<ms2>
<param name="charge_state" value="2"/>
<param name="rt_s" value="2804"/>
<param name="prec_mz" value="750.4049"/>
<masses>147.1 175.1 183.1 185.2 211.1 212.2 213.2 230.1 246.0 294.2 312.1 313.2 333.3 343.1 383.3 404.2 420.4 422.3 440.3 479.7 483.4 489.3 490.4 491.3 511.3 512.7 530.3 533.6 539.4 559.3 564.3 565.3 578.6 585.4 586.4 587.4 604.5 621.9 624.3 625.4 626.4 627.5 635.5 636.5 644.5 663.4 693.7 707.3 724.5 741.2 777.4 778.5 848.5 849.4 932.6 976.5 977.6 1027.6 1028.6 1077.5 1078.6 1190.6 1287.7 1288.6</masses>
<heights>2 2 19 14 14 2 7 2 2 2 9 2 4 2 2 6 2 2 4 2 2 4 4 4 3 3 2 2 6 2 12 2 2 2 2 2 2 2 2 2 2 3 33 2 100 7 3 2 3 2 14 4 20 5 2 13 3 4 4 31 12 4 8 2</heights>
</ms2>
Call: IVPLTQANVC[Carbamidomethyl]ASAR (prob. 99%)
Elemental formula: C63H110N20O20S | Monoisotopic mass: 1498.7926 Da | Precursor neutral mass: 1498.795 Da
Peak identities:
y1	175.1
y3	333.3
y4	404.2
y5	564.3
y6	663.4
y7	777.4
y8	848.5
y9	976.5
y10	1077.5
y10^2+	539.4
y11	1190.6
y12	1287.7
y12^2+	644.5
b2	213.2
y10-H2O^2+	530.3
a2	185.2
b6-NH3 or y12-H2O^2+	635.5
y5 isotope	565.3
y7 isotope	778.5
y8 isotope	849.4
y9 isotope	977.6
y12 isotope	1288.6

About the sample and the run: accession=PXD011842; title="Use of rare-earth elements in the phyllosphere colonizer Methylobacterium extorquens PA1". The sample is from Methylorubrum extorquens PA1. Recorded for this sample: strain: PA1; material: bacterial cells; setting: in planta (Arabidopsis thaliana phyllosphere). Protein digestion was performed with trypsin. Acquisition: HCD on Orbitrap Fusion. Fragments were measured at unit resolution, so match them within 0.5 m/z.